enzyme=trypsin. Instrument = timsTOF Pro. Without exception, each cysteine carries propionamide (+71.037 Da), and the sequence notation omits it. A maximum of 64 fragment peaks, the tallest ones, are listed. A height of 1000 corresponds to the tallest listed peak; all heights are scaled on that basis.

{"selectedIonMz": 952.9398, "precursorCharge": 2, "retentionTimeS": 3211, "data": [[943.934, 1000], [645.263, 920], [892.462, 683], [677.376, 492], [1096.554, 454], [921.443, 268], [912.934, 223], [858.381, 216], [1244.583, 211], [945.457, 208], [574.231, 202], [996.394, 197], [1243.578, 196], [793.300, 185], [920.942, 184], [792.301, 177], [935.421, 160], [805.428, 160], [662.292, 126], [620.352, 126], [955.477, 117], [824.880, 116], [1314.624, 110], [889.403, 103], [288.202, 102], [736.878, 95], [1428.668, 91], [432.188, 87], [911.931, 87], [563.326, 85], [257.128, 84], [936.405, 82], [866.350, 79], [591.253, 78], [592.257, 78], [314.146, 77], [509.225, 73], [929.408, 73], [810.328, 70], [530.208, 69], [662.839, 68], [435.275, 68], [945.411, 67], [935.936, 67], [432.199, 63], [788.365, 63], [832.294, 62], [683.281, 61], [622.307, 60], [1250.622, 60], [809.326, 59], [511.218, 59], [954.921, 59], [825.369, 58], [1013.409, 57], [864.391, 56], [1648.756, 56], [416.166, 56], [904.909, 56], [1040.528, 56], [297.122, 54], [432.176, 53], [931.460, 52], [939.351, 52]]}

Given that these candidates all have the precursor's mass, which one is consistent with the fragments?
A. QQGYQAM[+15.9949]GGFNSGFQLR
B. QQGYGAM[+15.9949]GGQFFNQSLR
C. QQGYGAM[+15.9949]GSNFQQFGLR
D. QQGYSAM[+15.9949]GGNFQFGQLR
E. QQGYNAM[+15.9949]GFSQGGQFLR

Option E.

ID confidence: 99%
Fragment ions: b2 (257.128), y2 (288.202), b3-NH3 (297.122), b3 (314.146), y3 (435.275), y4 (563.326), b5-NH3 (574.231), b5 (591.253), y5 (620.352), y11^2 (622.307), b6-NH3 (645.263), b6 (662.292), y6 (677.376), b7-NH3 (792.301), y7 (805.428), b7 (809.326), y15^2 (824.880), b8 (866.350), y8 (892.462), parent-CH4SO^2 (920.942), parent-CH4SO^2 M+1 (921.443), parent-H2O^2 (943.934), b9-NH3 (996.394), b9 (1013.409), y10 (1096.554), y11 (1243.578), y11 M+1 (1244.583), y12-CH4SO (1250.622), y12 (1314.624), y13 (1428.668), y15 (1648.756)